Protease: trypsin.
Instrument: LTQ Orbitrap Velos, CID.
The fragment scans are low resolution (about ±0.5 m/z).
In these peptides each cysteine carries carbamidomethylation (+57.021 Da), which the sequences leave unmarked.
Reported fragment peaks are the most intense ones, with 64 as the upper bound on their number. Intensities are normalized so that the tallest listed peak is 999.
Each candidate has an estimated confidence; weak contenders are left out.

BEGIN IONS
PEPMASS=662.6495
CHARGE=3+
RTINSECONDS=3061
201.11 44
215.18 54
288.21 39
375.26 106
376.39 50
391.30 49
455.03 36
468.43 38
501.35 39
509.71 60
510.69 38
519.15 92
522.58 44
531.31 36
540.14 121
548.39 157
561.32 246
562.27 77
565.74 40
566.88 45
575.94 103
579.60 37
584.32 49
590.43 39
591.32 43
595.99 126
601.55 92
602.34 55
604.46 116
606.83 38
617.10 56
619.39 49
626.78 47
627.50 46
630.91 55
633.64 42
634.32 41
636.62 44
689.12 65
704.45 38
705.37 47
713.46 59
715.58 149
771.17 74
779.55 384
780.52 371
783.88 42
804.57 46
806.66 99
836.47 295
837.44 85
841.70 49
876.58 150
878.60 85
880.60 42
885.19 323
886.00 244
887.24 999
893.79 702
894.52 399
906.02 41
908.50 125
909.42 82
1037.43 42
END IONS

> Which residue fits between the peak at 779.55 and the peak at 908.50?
Delta = 128.95; match: glutamate (E) (residue mass 129.04).

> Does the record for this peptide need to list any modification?
Yes, it bears dioxidation on W11.

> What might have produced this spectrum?
SITKENYNQEW[+31.9898]WSLR
Confidence: 90%

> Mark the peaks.
b2 = 201.11, y2 = 288.21, y3 = 375.26, y7++ = 519.15, b9++ = 540.14, y4 = 561.32, y4 isotope = 562.27, y8++ = 575.94, b10++ = 604.46, b11++ = 713.46, y5 = 779.55, b12++ = 806.66, b7 = 836.47, b7 isotope = 837.44, y13++ = 893.79, y6 = 908.50, y6 isotope = 909.42

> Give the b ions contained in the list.
b2, b7, b9, b10, b11 and b12.

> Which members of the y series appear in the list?
y2, y3, y4, y5, y6, y7, y8 and y13.

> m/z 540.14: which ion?
m/z 540.14 is due to b9++, that is, the first 9 residues (SITKENYNQ), charge 2+.

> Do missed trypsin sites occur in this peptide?
1 missed: after K4.